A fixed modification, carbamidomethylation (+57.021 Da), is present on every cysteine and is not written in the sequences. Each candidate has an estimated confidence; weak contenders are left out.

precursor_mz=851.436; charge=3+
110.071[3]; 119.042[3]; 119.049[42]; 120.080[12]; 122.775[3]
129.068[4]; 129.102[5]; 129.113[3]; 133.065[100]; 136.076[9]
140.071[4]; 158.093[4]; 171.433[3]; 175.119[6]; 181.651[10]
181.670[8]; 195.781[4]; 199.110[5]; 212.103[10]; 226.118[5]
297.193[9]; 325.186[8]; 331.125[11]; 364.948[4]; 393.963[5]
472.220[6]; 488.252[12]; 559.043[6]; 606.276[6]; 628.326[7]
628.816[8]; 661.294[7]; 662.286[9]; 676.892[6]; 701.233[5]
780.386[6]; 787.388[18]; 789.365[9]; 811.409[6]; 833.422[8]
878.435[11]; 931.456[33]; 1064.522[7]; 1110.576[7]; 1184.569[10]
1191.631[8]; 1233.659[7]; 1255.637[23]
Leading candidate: SPFGVPGM[Oxidation]PGLAGLPGGLPDLSQM[Oxidation]PK - 0.60
Labelled peaks: immonium F (120.080), y1-H2O (129.102), internal PGG (212.103), internal GLPG (325.186), b5 (488.252), y12++ (628.326), b8 (789.365), y8 (931.456), b13 (1184.569), b14-CH4SO (1233.659), y12 (1255.637)

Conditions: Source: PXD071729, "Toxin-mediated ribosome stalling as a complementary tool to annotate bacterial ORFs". The biological material was derived from Mycobacterium tuberculosis H37Rv. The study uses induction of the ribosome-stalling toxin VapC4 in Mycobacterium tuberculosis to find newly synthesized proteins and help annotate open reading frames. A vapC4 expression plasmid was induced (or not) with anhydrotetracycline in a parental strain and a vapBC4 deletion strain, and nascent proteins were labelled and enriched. Proteolysis was carried out with trypsin. The experiment used Orbitrap Eclipse as its mass spectrometer.